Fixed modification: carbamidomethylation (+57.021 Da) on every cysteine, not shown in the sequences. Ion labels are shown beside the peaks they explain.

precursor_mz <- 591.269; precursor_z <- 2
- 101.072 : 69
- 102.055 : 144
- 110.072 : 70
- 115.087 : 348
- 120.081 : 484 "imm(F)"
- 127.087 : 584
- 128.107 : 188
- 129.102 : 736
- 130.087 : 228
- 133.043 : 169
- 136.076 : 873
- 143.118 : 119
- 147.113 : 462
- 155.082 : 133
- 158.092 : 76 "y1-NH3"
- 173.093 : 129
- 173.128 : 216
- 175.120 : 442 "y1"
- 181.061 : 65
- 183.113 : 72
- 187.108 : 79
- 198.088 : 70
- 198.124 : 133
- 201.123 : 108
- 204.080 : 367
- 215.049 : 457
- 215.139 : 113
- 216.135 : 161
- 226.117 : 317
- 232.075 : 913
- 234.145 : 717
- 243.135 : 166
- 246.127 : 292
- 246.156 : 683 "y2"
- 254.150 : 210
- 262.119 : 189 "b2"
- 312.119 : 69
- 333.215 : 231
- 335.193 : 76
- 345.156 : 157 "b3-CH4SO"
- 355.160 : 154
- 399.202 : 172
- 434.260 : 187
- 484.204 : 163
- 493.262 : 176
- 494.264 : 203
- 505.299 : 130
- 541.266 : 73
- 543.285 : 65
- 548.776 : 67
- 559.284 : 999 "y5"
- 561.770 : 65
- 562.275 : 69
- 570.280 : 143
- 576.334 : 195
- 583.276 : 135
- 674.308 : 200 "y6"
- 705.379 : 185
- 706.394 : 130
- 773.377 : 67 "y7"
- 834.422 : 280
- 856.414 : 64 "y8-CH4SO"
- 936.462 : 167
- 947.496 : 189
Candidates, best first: {"FNM(ox)VDPTDAR": "99%"}
Modified residues: oxidation on M3 | Theoretical neutral mass: 1180.5183 Da | Bond coverage: 6 of 9 | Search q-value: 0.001 | Protein match: FYVE-type domain-containing protein (PTTT1_LOCUS30288, A0A8J9T6C5) | Position in protein: 196-205 | Precursor neutral mass: 1180.523 Da | Order not shown by the fragments: F1-N2, P6-D8
Looks chimeric with: ACLEEAATVSK, charge 2, m/z 589.79; its peaks: 147.113 y1, 232.075 b2, 234.145 y2, 333.215 y3, 434.260 y4, 505.299 y5, 576.334 y6, 705.379 y7, 834.422 y8

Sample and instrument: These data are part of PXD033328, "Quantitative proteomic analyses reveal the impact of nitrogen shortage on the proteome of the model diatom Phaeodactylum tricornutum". Species: Phaeodactylum tricornutum. Sample details: strain: Pt1 CCMP2561; material: cells; time: 7 days. The digest was prepared with trypsin. Note that the data were acquired on Q Exactive HF with HCD fragmentation.